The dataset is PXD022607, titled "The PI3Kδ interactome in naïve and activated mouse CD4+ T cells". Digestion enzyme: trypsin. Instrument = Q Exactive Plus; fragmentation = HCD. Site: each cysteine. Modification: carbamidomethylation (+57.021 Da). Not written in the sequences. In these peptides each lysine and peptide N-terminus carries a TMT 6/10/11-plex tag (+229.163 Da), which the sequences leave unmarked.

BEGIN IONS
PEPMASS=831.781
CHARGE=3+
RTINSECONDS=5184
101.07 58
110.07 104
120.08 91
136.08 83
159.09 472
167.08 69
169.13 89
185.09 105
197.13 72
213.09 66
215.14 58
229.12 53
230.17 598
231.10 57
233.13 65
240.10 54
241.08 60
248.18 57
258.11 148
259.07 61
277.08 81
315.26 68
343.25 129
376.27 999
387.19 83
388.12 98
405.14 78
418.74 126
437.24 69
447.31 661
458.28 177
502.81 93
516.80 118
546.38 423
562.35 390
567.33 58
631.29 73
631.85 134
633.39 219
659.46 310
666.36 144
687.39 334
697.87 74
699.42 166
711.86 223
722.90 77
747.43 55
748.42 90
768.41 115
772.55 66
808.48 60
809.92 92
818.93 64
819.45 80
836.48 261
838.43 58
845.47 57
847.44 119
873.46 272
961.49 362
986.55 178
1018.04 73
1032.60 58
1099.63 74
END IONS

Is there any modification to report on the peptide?
Yes, it has deamidation on N2.

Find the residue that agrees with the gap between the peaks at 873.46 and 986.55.
Difference 113.09, in line with leucine or isoleucine (L/I) (residue mass 113.08).

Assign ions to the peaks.
y1 (376.27) | y2 (562.35) | y3 (633.39) | y4 (747.43) | b1 (343.25) | b2 (458.28) | b4 (687.39) | b5 (873.46) | b6 (986.55) | b7 (1099.63) | a1 (315.26) | a5 (845.47) | imm Q (101.07) | imm W (159.09) | intact tag (230.17)

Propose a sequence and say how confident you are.
* IN(+0.98)TQWLLTSGTTEANAWK (near certain, 98%)

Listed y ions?
y1, y2, y3 and y4.

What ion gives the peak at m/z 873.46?
The peak at m/z 873.46 is b5: the first 5 residues (INTQW), charge 1+.

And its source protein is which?
Streptavidin (P22629, Streptomyces avidinii), residues 128 to 145.